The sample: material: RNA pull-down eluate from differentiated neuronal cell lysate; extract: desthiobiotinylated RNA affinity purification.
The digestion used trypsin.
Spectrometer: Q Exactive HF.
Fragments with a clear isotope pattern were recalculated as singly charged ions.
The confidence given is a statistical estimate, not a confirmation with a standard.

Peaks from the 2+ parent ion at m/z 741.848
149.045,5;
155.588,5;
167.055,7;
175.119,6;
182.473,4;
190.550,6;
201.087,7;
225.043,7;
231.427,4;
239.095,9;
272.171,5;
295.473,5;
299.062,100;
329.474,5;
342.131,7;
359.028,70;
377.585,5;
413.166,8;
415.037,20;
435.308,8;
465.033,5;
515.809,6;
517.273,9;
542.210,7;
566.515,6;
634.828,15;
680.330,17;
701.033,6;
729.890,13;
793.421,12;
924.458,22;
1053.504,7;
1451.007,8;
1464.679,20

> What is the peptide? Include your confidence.
QTEAEMLYGSTPR [0.99]

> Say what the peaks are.
175.12 y1, 272.17 y2, 517.27 y5, 680.33 y6, 793.42 y7, 924.46 y8, 1053.50 y9, 342.13 b3-17, 413.17 b4-17, 542.21 b5-17

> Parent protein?
Protein regulator of cytokinesis 1 (Prc1, Q99K43), residues 457 to 469.

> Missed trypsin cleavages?
Zero missed sites.